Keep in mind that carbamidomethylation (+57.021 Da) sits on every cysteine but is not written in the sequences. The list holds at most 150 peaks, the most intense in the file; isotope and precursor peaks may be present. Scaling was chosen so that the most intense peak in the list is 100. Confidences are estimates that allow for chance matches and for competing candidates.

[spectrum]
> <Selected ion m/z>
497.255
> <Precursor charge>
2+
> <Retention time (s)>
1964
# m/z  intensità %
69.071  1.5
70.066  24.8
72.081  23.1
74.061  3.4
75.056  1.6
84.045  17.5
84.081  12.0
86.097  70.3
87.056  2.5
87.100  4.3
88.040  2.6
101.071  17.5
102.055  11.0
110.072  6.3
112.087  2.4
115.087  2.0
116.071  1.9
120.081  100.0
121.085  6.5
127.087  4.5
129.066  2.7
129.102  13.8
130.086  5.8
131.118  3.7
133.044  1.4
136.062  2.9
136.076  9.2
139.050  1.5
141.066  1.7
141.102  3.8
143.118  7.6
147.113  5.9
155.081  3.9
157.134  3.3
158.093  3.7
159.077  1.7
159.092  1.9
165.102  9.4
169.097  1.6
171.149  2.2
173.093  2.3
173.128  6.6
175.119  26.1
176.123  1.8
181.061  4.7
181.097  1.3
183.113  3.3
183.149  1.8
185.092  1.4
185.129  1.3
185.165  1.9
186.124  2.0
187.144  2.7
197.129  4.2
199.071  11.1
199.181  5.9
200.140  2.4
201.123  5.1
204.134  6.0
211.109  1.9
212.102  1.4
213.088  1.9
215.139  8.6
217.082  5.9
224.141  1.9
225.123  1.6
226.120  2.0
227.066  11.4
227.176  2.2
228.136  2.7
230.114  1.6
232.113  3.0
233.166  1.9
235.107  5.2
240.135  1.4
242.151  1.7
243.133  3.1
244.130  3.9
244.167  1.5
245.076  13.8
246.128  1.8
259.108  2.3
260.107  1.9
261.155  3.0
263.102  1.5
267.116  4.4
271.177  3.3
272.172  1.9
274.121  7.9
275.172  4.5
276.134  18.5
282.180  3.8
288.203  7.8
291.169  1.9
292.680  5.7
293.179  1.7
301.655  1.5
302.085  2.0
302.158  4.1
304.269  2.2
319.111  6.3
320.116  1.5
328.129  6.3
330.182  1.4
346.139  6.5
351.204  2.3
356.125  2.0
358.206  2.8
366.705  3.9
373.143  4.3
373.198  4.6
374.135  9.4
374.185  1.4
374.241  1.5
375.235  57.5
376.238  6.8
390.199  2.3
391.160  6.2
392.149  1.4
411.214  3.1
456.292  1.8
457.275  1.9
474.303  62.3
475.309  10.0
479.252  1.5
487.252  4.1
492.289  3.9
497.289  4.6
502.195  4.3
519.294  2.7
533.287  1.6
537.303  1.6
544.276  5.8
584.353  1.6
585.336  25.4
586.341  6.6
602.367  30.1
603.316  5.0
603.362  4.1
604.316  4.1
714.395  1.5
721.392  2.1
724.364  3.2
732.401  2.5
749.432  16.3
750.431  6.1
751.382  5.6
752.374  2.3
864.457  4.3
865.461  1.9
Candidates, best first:
1) EDFQVSLR (very strong)
Mods: none; Elemental formula: C43H68N12O15; Intensity explained: 63%; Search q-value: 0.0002; Protein match: aconitate hydratase (TGGT1_226730, S7UWQ3); Location: 545-552; Order not fixed by the main ion series: none
Matched peaks:
| m/z | ion |
|---|---|
| 72.081 | imm. V |
| 84.045 | imm. E-18 |
| 86.097 | imm. L/I |
| 87.100 | imm. L/I iso1 |
| 88.040 | imm. D |
| 101.071 | imm. Q |
| 102.055 | a1 |
| 112.087 | imm. R-17 |
| 120.081 | imm. F |
| 121.085 | imm. F iso1 |
| 158.093 | y1-17 |
| 173.128 | int(SL-28) |
| 175.119 | y1 |
| 176.123 | y1 iso1 |
| 183.113 | int(SL-18) |
| 200.140 | int(QV-28) |
| 201.123 | int(SL) |
| 217.082 | a2 |
| 227.066 | b2-18 |
| 228.136 | int(QV) |
| 235.107 | int(DF-28) |
| 245.076 | b2 |
| 263.102 | int(DF) |
| 271.177 | y2-17 |
| 276.134 | int(FQ) |
| 288.203 | y2 |
| 292.680 | y5-18^2 |
| 293.179 | y5-18^2 iso1 |
| 358.206 | y3-17 |
| 366.705 | y6-17^2 |
| 374.135 | b3-18 |
| 375.235 | y3 |
| 376.238 | y3 iso1 |
| 391.160 | int(DFQ) |
| 392.149 | b3 |
| 456.292 | y4-18 |
| 457.275 | y4-17 |
| 474.303 | y4 |
| 475.309 | y4 iso1 |
| 502.195 | b4-18 |
| 584.353 | y5-18 |
| 585.336 | y5-17 |
| 586.341 | y5-17 iso1 |
| 602.367 | y5 |
| 732.401 | y6-17 |
| 749.432 | y6 |
| 750.431 | y6 iso1 |
| 864.457 | y7 |
| 865.461 | y7 iso1 |

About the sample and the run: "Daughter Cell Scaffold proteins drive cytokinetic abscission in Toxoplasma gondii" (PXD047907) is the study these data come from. Biological source: Toxoplasma gondii GT1. Sample conditions: material: tachyzoites. Proteins were cut into peptides with trypsin. Instrument | Q Exactive.